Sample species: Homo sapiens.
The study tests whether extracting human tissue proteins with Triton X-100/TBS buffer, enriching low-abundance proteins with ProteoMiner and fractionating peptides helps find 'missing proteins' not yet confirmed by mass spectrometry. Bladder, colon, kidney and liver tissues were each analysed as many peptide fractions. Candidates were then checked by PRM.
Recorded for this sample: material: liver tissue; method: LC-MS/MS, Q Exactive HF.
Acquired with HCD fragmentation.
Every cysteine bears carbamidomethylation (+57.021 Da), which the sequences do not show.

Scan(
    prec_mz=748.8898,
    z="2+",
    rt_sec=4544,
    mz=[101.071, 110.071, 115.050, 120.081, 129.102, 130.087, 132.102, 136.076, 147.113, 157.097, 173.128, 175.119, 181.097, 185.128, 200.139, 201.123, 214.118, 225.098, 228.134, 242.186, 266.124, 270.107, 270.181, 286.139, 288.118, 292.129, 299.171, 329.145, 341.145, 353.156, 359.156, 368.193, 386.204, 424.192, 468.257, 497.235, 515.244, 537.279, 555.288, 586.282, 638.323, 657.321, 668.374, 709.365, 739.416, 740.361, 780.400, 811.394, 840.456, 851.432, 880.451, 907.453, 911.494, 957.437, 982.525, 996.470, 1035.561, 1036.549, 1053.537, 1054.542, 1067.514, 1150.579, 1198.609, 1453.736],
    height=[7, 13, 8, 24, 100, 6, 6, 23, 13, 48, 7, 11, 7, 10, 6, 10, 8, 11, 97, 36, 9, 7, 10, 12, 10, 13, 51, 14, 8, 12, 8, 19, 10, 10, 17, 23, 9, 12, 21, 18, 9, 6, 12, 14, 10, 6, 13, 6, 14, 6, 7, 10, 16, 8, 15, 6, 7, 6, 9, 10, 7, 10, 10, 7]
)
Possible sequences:
- [+43.0058]-LAASEAATAISHQAI (0.99)
Modified residues: carbamylation on the N-terminus
Chemical formula: C63H105N19O23
Precursor mass error: +1.3 ppm
Explained intensity: 66%
Bonds covered: 12 of 14
Order not fixed by the main ion series: H12-A14
Marked peaks:
* 101.071 = Imm-Q
* 110.071 = Imm-H
* 129.102 = a1
* 132.102 = y1
* 157.097 = b1
* 173.128 = int(IS-CO)
* 185.128 = y2-H2O
* 200.139 = a2
* 201.123 = int(IS)
* 225.098 = int(SH)
* 228.134 = b2
* 266.124 = int(HQ)
* 270.107 = int(ASE-H2O)
* 288.118 = int(ASE)
* 299.171 = b3
* 353.156 = int(SHQ)
* 359.156 = int(AASE)
* 368.193 = b4-H2O
* 386.204 = b4
* 424.192 = int(SHQA)
* 468.257 = y4
* 497.235 = b5-H2O
* 515.244 = b5
* 537.279 = y5-H2O
* 555.288 = y5
* 586.282 = b6
* 657.321 = b7
* 668.374 = y6
* 739.416 = y7
* 811.394 = b9-H2O
* 840.456 = y8
* 911.494 = y9
* 982.525 = y10
* 1198.609 = y12